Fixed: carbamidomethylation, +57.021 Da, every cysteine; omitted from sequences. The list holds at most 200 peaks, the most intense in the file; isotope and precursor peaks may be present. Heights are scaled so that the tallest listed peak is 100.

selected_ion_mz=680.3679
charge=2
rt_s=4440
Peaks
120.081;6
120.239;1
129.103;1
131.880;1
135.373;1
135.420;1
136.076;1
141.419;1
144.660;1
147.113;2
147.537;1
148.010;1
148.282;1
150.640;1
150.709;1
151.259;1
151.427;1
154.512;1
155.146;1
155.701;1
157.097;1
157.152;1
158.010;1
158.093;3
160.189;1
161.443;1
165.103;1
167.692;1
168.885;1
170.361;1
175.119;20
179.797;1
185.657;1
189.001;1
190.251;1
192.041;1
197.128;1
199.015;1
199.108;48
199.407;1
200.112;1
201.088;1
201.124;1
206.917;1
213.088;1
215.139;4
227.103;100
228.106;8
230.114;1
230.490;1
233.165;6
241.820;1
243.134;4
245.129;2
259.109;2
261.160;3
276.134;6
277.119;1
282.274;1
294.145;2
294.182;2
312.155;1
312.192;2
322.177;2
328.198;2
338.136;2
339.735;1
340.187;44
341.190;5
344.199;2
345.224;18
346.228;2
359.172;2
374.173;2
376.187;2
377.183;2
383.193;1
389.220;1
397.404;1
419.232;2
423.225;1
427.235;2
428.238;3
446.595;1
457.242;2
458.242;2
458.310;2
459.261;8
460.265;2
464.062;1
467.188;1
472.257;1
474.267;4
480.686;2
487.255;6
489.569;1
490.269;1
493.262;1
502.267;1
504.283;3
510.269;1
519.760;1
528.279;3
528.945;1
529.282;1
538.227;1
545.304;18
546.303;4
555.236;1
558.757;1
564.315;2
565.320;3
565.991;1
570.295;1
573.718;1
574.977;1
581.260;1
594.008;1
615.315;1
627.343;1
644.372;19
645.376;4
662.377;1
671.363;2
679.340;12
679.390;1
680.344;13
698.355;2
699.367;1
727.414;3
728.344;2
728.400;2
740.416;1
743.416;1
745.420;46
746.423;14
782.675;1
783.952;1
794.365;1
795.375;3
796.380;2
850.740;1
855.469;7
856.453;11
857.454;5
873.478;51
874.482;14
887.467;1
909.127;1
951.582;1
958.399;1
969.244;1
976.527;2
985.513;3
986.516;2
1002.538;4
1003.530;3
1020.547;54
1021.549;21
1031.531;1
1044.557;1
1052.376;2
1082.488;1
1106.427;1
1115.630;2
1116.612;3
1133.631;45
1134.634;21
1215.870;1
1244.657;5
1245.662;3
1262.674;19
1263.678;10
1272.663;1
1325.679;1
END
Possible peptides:
- PELFQTVAEGLR, almost certain
Mods: none
Elemental formula: C61H98N16O19
Precursor error: +1.3 ppm
Cleavages seen: 10 of 11
From protein: EH domain-containing protein 1 (EHD1, Q9H4M9)
Residues the ladder does not order: G10-L11
Peak identities: 175.119 is y1 +R, 345.224 is y3 +GL, 474.267 is y4 +E, 545.304 is y5 +A, 644.372 is y6 +V, 745.420 is y7 +T, 873.478 is y8 +Q, 1020.547 is y9 +F, 1133.631 is y10 +L, 1262.674 is y11 +E, 227.103 is b2 +PE, 340.187 is b3 +L, 487.255 is b4 +F, 615.315 is b5 +Q, 158.093 is y1-NH3, 328.198 is y3-NH3, 457.242 is y4-NH3, 528.279 is y5-NH3, 627.343 is y6-NH3, 727.414 is y7-H2O, 728.400 is y7-NH3, 855.469 is y8-H2O, 856.453 is y8-NH3, 428.238 is y8-H2O++, 1002.538 is y9-H2O, 502.267 is y9-NH3++, 1115.630 is y10-H2O, 1116.612 is y10-NH3, 1244.657 is y11-H2O, 322.177 is b3-H2O, 698.355 is b6-H2O, 199.108 is a2, 312.192 is a3, 459.261 is a4, 671.363 is p-H2O++, 201.088 is int AE, 201.124 is int TV, 215.139 is int EL-CO, 230.114 is int QT, 233.165 is int LF-CO, 243.134 is int EL, 261.160 is int LF, 276.134 is int FQ, 359.172 is int FQT-H2O, 377.183 is int FQT, 389.220 is int LFQ, 490.269 is int LFQT, 120.081 is imm(F), 200.112 is a2 isotope, 228.106 is b2 isotope, 341.190 is b3 isotope, 346.228 is y3 isotope, 460.265 is a4 isotope, 529.282 is y5-NH3 isotope, 546.303 is y5 isotope, 645.376 is y6 isotope, 746.423 is y7 isotope, 857.454 is y8-NH3 isotope, 874.482 is y8 isotope, 1021.549 is y9 isotope, 1134.634 is y10 isotope, 1245.662 is y11-H2O isotope, 1263.678 is y11 isotope

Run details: The sample was taken from Homo sapiens. Precursor fragmentation: HCD.